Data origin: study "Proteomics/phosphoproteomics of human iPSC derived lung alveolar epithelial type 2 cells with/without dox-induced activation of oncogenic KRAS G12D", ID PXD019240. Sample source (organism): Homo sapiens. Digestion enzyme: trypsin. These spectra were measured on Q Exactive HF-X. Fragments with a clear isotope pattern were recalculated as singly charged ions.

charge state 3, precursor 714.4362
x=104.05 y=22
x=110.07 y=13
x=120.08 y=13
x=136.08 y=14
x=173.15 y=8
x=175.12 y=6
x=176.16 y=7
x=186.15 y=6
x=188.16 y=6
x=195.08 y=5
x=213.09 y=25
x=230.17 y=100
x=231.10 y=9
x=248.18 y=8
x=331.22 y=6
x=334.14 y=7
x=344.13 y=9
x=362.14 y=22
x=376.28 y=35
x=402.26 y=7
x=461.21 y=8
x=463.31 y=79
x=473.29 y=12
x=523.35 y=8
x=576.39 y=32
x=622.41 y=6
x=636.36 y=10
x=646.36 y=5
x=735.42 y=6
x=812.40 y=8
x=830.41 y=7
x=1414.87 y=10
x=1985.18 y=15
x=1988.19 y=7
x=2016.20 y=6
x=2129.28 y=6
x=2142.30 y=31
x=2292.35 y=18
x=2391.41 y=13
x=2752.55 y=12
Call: (tmt)-TAAYVNAIEK(tmt)VFK(tmt) (confidence 0.99)
PTMs: a TMT 6/10/11-plex tag on the N-terminus, a TMT 6/10/11-plex tag on K10 and a TMT 6/10/11-plex tag on K13
Calculated monoisotopic mass: 2140.2865 Da
Matched intensity: 35%
Cleavages seen: 8 of 12
Measured neutral mass: 2140.287 Da
Explained peaks:
230.17 intact tag
376.28 y1
136.08 Imm-Y
120.08 Imm-F
473.29 b3
636.36 b4
523.35 y2
402.26 b2
331.22 b1
622.41 y3
735.42 b5